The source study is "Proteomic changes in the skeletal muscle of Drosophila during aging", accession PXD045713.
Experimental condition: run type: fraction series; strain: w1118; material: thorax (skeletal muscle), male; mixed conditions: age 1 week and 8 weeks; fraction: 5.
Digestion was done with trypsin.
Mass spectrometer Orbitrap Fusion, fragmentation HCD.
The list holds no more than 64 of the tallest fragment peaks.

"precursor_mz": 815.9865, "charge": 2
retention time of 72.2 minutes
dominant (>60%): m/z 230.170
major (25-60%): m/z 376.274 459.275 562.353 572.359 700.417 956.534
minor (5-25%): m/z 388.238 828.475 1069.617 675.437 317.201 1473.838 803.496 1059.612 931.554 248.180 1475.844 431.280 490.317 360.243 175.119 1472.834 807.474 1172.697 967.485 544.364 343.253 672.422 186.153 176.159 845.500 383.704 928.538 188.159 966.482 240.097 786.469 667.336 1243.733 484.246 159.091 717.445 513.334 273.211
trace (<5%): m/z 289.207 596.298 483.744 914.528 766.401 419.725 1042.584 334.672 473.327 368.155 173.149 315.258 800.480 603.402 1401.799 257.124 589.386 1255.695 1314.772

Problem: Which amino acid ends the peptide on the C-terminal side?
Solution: Lysine, i.e. K.

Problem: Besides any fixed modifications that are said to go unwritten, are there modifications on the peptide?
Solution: Yes. To be listed: a TMT 6/10/11-plex tag on the N-terminus and a TMT 6/10/11-plex tag on K10.

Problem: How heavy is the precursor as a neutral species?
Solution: 1629.958 Da, which is the difference m/z − 1.00728 multiplied by 2.

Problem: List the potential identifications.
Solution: [TMT6plex]-SAALQQQLWK[TMT6plex]
Assignment confidence: 99%

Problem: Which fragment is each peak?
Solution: [(376.274, "y1 +K[TMT6plex]"), (562.353, "y2 +W"), (675.437, "y3 +L"), (803.496, "y4 +Q"), (931.554, "y5 +Q"), (1059.612, "y6 +Q"), (1172.697, "y7 +L"), (1243.733, "y8 +A"), (1314.772, "y9 +A"), (317.201, "b1 +[TMT6plex]-S"), (388.238, "b2 +A"), (459.275, "b3 +A"), (572.359, "b4 +L"), (700.417, "b5 +Q"), (828.475, "b6 +Q"), (956.534, "b7 +Q"), (1069.617, "b8 +L"), (1255.695, "b9 +W"), (786.469, "y4-NH3"), (914.528, "y5-NH3"), (1042.584, "y6-NH3"), (289.207, "a1"), (360.243, "a2"), (431.280, "a3"), (544.364, "a4"), (672.422, "a5"), (800.480, "a6"), (928.538, "a7"), (807.474, "p-NH3²⁺"), (257.124, "internal-QQ"), (159.091, "W immonium"), (230.170, "whole tag")]

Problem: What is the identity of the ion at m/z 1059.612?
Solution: mz=1059.612; ion=y6; description=the last 6 residues (QQQLWK), charge 1+

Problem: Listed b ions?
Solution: b1, b2, b3, b4, b5, b6, b7, b8 and b9.